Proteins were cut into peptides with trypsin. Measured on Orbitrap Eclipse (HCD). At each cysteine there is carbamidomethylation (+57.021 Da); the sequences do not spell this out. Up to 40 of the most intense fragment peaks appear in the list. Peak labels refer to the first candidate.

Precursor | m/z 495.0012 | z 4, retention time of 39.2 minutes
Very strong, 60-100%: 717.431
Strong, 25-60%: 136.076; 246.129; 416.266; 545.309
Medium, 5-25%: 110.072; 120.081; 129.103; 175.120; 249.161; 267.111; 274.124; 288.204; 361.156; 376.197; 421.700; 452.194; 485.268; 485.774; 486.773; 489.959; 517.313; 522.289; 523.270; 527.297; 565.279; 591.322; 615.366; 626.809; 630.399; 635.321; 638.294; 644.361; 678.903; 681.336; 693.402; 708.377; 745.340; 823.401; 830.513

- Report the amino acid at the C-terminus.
  Arginine, i.e. R.

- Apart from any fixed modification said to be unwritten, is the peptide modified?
  None to report.

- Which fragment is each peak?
  175.120: y1
288.204: y2
416.266: y3
545.309: y4
708.377: y5
823.401: y6
267.111: b2
452.194: b4
565.279: b5
485.268: b8(2+)
635.321: b11(2+)
527.297: y4-H2O
626.809: b11-NH3(2+)
110.072: immonium H
136.076: immonium Y
485.774: b8(2+) M+1

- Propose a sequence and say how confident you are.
  * HENAIKYLGQDYEQLR [0.99]

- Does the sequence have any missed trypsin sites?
  The number of missed sites is 1: after K6.

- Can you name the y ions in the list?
  y1, y2, y3, y4, y5 and y6.